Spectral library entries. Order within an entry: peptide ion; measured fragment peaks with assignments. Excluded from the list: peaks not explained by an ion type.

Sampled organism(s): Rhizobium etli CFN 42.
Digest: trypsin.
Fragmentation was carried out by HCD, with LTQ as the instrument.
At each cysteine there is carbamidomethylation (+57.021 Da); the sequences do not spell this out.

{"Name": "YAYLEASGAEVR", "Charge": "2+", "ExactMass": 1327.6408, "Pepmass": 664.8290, "msms": {"136.076": [100, "Imm-Y"], "175.119": [22, "y1"], "207.113": [31, "a2"], "235.108": [40, "b2"], "243.134": [5, "internal LE"], "249.160": [23, "internal YL-CO"], "274.188": [13, "y2"], "277.155": [11, "internal YL"], "300.156": [4, "internal AEV"], "348.193": [4, "internal AYL"], "398.172": [38, "b3"], "403.231": [4, "y3"], "406.198": [7, "internal YLE"], "466.241": [7, "y9(2+)"], "477.235": [5, "internal AYLE"], "531.290": [19, "y5"], "618.322": [34, "y6"], "689.359": [62, "y7"], "711.332": [8, "b6"], "800.389": [8, "y8-H2O"], "818.402": [95, "y8"], "931.485": [58, "y9"], "1094.549": [38, "y10"], "1165.590": [9, "y11"]}}
Confidence: very strong

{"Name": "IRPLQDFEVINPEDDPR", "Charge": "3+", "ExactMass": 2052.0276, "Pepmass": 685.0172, "msms": {"120.081": [7, "Imm-F"], "175.119": [9, "y1"], "228.135": [4, "internal IN"], "253.166": [5, "b2-NH3"], "255.146": [2, "y2-NH3"], "270.193": [6, "b2"], "272.172": [100, "y2"], "364.665": [5, "y6(2+)"], "435.746": [3, "b7(2+)"], "454.230": [2, "internal PLQD"], "457.158": [16, "internal PEDD"], "500.267": [14, "b8(2+)"], "502.228": [2, "y4"], "549.802": [8, "b9(2+)"], "608.389": [4, "b5"], "631.271": [3, "y5"], "723.416": [12, "b6"], "728.323": [43, "y6"], "825.340": [3, "y7-NH3"], "842.365": [28, "y7"], "870.486": [8, "b7"], "882.932": [2, "b15-NH3(2+)"], "955.450": [14, "y8"], "956.455": [16, "y8 13C"], "971.534": [3, "a8"], "999.528": [52, "b8"], "1054.516": [4, "y9"], "1070.605": [7, "a9"], "1098.597": [45, "b9"], "1183.686": [4, "a10"], "1211.681": [11, "b10"], "1325.725": [9, "b11"]}}
Confidence: very strong

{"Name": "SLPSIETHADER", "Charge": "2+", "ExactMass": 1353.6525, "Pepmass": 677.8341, "msms": {"110.071": [2, "Imm-H"], "157.098": [3, "internal PS-CO"], "167.082": [3, "internal PS-H2O"], "173.129": [28, "a2"], "175.119": [10, "y1"], "185.092": [7, "internal PS"], "201.124": [6, "b2"], "280.166": [7, "b3-H2O"], "298.176": [4, "b3"], "304.162": [37, "y2"], "364.671": [1, "y6(2+)"], "367.199": [2, "b4-H2O"], "419.190": [3, "y3"], "427.219": [6, "internal PSIE"], "485.734": [6, "y8(2+)"], "490.227": [6, "y4"], "520.245": [2, "y9-H2O(2+)"], "529.250": [10, "y9(2+)"], "568.772": [7, "y10-H2O(2+)"], "577.776": [100, "y10(2+)"], "627.286": [9, "y5"], "634.319": [2, "y11(2+)"], "665.327": [2, "internal PSIETH"], "668.826": [2, "precursor-H2O(2+)"], "728.333": [16, "y6"], "839.366": [2, "y7-H2O"], "857.376": [25, "y7"], "970.460": [13, "y8"], "1039.482": [2, "y9-H2O"], "1051.510": [4, "b10"], "1057.492": [17, "y9"], "1136.534": [2, "y10-H2O"], "1154.545": [35, "y10"]}}
Confidence: very strong

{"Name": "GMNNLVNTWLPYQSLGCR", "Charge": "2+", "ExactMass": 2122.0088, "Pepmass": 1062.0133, "msms": {"159.092": [1, "Imm-W"], "161.075": [2, "a2"], "175.119": [6, "y1"], "200.140": [1, "internal NL-CO"], "216.098": [1, "internal NT"], "228.135": [2, "internal NL"], "229.094": [6, "internal NN"], "246.091": [1, "internal MN"], "303.113": [2, "b3"], "327.204": [1, "internal NLV"], "335.150": [1, "y2"], "342.178": [6, "internal NNL"], "389.183": [2, "internal PYQ"], "392.172": [6, "y3"], "400.129": [4, "b4-NH3"], "402.180": [2, "internal NTW"], "417.156": [6, "b4"], "441.247": [2, "internal NNLV"], "502.245": [4, "a5"], "505.256": [3, "y4"], "513.214": [9, "b5-NH3"], "530.240": [12, "b5"], "592.288": [8, "y5"], "612.282": [5, "b6-NH3"], "629.308": [3, "b6"], "703.318": [1, "y6-NH3"], "720.349": [4, "y6"], "726.324": [1, "b7-NH3"], "827.375": [3, "b8-NH3"], "844.399": [1, "b8"], "883.412": [3, "y7"], "962.447": [2, "y8-H2O"], "963.438": [7, "y8-NH3"], "980.464": [100, "y8"], "1013.452": [2, "b9-NH3"], "1076.526": [2, "y9-NH3"], "1093.548": [33, "y9"], "1125.551": [1, "b10-H2O"], "1126.542": [2, "b10-NH3"], "1279.628": [26, "y10"], "1380.677": [16, "y11"], "1476.708": [3, "y12-H2O"], "1477.698": [9, "y12-NH3"], "1494.720": [37, "y12"], "1576.770": [4, "y13-NH3"], "1593.788": [17, "y13"], "1706.870": [2, "y14"]}}
Confidence: very strong

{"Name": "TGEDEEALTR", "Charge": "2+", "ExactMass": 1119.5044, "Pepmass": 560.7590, "msms": {"131.082": [17, "a2"], "141.066": [3, "b2-H2O"], "158.093": [3, "y1-NH3"], "159.077": [47, "b2"], "175.120": [32, "y1"], "185.129": [3, "internal AL"], "187.072": [13, "internal GE"], "201.088": [5, "internal EA"], "217.082": [2, "internal ED-CO"], "227.067": [5, "internal ED-H2O"], "241.083": [4, "internal EE-H2O"], "245.078": [9, "internal ED"], "259.093": [8, "internal EE"], "259.141": [3, "y2-NH3"], "260.125": [4, "a3"], "270.109": [7, "b3-H2O"], "276.167": [24, "y2"], "288.120": [18, "b3"], "302.099": [7, "internal GED"], "312.120": [5, "internal EEA-H2O"], "330.130": [8, "internal EEA"], "356.110": [4, "internal EDE-H2O"], "374.120": [4, "internal EDE"], "385.137": [6, "b4-H2O"], "389.252": [22, "y3"], "403.147": [13, "b4"], "445.158": [2, "internal DEEA"], "460.289": [45, "y4"], "501.232": [3, "y9-H2O(2+)"], "514.181": [4, "b5-H2O"], "532.190": [3, "b5"], "551.757": [13, "precursor-H2O(2+)"], "571.322": [4, "y5-H2O"], "589.332": [50, "y5"], "700.365": [8, "y6-H2O"], "718.375": [45, "y6"], "815.390": [6, "y7-H2O"], "833.402": [100, "y7"], "944.435": [10, "y8-H2O"], "962.445": [40, "y8"], "1001.458": [4, "y9-H2O"], "1019.466": [39, "y9"]}}
Confidence: very strong